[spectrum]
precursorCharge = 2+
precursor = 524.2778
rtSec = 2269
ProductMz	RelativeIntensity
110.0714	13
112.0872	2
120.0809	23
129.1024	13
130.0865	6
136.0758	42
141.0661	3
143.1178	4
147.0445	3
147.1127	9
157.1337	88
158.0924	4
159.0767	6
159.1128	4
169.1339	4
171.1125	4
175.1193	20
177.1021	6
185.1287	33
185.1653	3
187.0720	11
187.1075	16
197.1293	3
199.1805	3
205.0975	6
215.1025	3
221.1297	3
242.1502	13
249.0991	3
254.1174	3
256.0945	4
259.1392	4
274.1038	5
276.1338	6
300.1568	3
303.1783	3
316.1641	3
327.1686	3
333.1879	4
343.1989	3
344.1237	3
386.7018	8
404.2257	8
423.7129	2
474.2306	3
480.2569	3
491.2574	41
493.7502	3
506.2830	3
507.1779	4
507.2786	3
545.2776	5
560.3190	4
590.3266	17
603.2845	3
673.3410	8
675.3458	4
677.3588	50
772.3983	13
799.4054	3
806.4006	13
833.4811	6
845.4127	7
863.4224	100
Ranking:
  ALGESVSASAR, secure
Molecular formula: C42H74N14O17
Calculated mass: 1046.5356 Da
Backbone bonds with an ion: 8 of 10
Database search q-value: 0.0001
Explained peaks: {"y1": 175.1193, "y3": 333.1879, "y4": 404.2257, "y5": 491.2574, "y6": 590.3266, "y7": 677.3588, "y8": 806.4006, "y9": 863.4224, "b2": 185.1287, "b3": 242.1502, "y1-NH3": 158.0924, "y3-NH3": 316.1641, "y5-NH3": 474.2306, "y9-H2O": 845.4127, "a2": 157.1337, "internal SA-H2O": 141.0661, "internal LG-CO": 143.1178, "internal SA": 159.0767, "internal SV-CO": 159.1128, "internal LG": 171.1125, "internal GE": 187.0720, "internal SV": 187.1075, "internal GES-H2O": 256.0945, "internal GES": 274.1038, "internal LGE": 300.1568, "Imm-R-NH3": 112.0872}

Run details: Species of origin: Bombyx mori. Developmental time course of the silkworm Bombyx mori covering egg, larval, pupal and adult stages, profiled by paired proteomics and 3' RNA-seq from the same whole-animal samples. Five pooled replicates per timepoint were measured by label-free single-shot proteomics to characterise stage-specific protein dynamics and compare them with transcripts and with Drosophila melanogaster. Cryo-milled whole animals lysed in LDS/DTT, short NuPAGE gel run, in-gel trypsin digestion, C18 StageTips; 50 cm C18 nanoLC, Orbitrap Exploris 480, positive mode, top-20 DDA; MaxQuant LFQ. Conditions of this sample: material: whole animal; time: egg, freshly laid (white); stage: egg. The proteins had been digested by trypsin. The peptide ions were fragmented by HCD; the mass spectrometer was Orbitrap Exploris 480.